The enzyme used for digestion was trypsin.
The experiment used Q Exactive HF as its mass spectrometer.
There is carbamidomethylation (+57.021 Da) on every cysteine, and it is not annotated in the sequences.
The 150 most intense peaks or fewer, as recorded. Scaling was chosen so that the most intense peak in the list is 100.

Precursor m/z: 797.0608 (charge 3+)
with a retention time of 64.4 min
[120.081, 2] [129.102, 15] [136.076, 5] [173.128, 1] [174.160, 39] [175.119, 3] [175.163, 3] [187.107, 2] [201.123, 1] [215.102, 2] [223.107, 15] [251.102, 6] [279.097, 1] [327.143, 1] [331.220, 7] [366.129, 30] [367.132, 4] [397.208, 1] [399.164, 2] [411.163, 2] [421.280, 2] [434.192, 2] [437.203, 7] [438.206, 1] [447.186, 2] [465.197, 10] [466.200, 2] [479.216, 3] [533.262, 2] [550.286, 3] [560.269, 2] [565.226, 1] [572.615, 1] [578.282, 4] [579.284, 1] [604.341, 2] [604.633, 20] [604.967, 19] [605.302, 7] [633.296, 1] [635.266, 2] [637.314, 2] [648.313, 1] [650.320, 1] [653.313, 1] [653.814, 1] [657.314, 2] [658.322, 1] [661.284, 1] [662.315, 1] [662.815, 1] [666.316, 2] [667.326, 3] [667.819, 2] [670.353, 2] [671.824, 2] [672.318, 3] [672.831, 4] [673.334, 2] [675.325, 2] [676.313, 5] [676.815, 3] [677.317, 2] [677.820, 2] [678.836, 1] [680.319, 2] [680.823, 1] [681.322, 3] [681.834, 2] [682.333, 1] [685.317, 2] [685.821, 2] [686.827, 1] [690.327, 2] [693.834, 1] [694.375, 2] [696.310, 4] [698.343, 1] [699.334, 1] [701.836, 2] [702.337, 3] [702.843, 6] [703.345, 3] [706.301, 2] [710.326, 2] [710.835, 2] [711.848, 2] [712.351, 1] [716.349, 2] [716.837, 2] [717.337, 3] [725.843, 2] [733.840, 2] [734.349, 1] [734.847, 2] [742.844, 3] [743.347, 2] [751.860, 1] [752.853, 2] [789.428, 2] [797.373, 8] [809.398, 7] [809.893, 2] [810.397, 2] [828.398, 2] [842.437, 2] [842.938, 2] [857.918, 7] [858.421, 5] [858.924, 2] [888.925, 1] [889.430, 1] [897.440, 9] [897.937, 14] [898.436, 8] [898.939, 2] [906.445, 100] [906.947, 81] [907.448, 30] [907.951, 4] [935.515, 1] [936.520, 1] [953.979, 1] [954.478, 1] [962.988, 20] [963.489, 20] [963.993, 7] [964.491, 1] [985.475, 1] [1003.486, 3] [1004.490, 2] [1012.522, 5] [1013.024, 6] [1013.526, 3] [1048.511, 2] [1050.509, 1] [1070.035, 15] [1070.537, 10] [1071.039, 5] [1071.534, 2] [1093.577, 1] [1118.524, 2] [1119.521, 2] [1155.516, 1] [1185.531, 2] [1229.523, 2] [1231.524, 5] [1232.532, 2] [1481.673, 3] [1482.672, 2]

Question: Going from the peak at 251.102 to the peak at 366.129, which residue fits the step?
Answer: Peak-to-peak difference 115.027; matches aspartate (D), residue mass 115.027.

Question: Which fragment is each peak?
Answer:
136.076  immonium Y
173.128  LS-CO internal
175.119  y1
187.107  DV-CO internal
201.123  LS internal
215.102  DV internal
223.107  a2
251.102  b2
279.097  YD internal
331.220  y2
366.129  b3
367.132  b3 13C
421.280  LPPL internal
437.203  a4
438.206  a4 13C
447.186  b4-H2O
465.197  b4
466.200  b4 13C
550.286  a5
560.269  b5-H2O
578.282  b5
579.284  b5 13C
696.310  y13++
752.853  y14++
809.398  y15++
809.893  y15++ 13C
810.397  y15++ 13C2
857.918  y16++
858.421  y16++ 13C
858.924  y16++ 13C2
897.440  y17-H2O++
897.937  y17-NH3++
898.436  y17-NH3++ 13C
898.939  y17-NH3++ 13C2
906.445  y17++
906.947  y17++ 13C
907.448  y17++ 13C2
907.951  y17++ 13C3
953.979  y18-H2O++
954.478  y18-H2O++ 13C
962.988  y18++
963.489  y18++ 13C
963.993  y18++ 13C2
964.491  y18++ 13C3
985.475  y9-H2O
1003.486  y9
1004.490  y9 13C
1012.522  y19++
1013.024  y19++ 13C
1013.526  y19++ 13C2
1070.035  y20++
1070.537  y20++ 13C
1071.039  y20++ 13C2
1071.534  y20++ 13C3
1118.524  y10
1119.521  y10 13C

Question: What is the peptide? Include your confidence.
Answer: SYDVLPPLLSADDEGSAVNDRR, confident